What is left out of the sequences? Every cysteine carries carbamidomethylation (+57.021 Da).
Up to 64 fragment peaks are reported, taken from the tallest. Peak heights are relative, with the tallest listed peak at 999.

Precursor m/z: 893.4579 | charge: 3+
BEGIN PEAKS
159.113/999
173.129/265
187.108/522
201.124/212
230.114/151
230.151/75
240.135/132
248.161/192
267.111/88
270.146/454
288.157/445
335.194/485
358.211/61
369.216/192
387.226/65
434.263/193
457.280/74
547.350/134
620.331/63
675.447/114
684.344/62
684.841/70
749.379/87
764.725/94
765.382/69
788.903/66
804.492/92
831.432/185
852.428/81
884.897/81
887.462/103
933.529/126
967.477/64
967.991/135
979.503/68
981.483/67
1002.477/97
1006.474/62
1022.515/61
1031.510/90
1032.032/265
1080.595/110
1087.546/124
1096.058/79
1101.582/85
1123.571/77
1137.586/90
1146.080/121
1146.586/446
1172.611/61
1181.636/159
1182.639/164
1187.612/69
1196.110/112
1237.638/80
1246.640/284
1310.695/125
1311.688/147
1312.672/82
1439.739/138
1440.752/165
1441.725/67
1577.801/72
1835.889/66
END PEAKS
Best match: SVTVTQ[Deamidated]KVEEHEETFEEKLVSTK, 0.45; or SVTVTQKVEEHEETFEEKLVSTK isolated at M+1, 0.40
The 1 Da shift has two readings: isotope or deamidation.
From protein: Neurofilament medium polypeptide (Nefm, P08553)
Protein positions: 808-830
Taxon: Mus musculus
Precursor neutral mass: 2677.352 Da
Peak assignments under the best match:
a2	159.11
b2	187.11
y3	335.19
b3-H2O	270.15
y19++	1146.59
b3	288.16
y21++	1246.64
int VT-CO	173.13
int VT	201.12
y4	434.26
b4-H2O	369.22
y2	248.16
y12 13C	1440.75
y10 13C	1182.64
y10	1181.64
y11 13C	1311.69
y12	1439.74
y5	547.35
y8	933.53
y11	1310.70
y18-NH3++	1087.55
y6	675.45
y20++	1196.11
y9	1080.60
p-H2O+++	887.46
b17++	1002.48
y7	804.49
y19-H2O++	1137.59
y17++	1031.51
int EH	267.11
y21-H2O++	1237.64
y18++	1096.06
y2-H2O	230.15
b12++	684.84
y20-NH3++	1187.61
y13++	788.90
b4	387.23
y16++	967.48
b11++	620.33
b20++	1172.61
y17-H2O++	1022.52

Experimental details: The sample is from Mus musculus. Conditions of this sample: strain: C57; material: sensorimotor cortex homogenate; treatment: alpha-synuclein preformed fibrils; time: 3 months post-injection; extract: phosphopeptide enrichment (PolyMAC). Digestion was done with trypsin. The instrument in this experiment was Orbitrap Fusion Lumos; ions were fragmented by HCD.